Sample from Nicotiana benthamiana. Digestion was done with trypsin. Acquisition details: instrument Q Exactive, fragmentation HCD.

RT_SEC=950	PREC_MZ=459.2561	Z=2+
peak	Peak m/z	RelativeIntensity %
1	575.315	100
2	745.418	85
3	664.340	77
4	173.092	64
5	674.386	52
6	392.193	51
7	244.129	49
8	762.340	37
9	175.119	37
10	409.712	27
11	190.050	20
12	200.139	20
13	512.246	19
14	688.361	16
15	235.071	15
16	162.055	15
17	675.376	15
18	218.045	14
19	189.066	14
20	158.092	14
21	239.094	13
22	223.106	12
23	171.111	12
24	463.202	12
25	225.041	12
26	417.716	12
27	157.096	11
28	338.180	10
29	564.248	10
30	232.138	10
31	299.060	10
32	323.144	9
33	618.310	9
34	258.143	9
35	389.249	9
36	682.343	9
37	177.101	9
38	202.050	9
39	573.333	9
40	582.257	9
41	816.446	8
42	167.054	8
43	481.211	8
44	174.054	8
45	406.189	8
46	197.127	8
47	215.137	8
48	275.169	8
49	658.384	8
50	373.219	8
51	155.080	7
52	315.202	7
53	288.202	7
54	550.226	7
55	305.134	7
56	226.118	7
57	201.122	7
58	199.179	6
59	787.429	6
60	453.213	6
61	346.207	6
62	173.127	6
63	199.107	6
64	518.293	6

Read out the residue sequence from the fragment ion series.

The precursor is at m/z 459.2561, its charge is 2+, and its neutral mass is 916.498 Da.

Stepping through the y ions from the C-terminus, beginning from water plus a proton (19.018):
y1 175.119: +156.101 = R
y3 389.249: +214.130 = a gap consistent with L/I + T
y4 518.293: +129.044 = E
y5 575.315: +57.022 = G
y6 674.386: +99.071 = V
y7 745.418: +71.032 = A
y8 816.446: +71.028 = A
Beyond the last y ion, up to the whole peptide (MH+): 101.06 = T

b ladder, starting at 1.007 for a proton, read from the N-terminus:
b2 173.092: +172.085 = a gap consistent with A + T
b3 244.129: +71.037 = A

From these steps alone: TAAVGE[gap 214.130]R.

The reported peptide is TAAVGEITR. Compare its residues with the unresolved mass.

214.130: IT, 214.132 by calculation
Peptide mass: 916.498 Da (calculated).

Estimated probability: 99%
Peak annotations: y5 at 575.315, y7 at 745.418, b2 at 173.092, y6 at 674.386, b3 at 244.129, y1 at 175.119, y1-NH3 at 158.092, y3 at 389.249, y8 at 816.446, y7^2 at 373.219, b2-H2O at 155.080, b3-H2O at 226.118, y4 at 518.293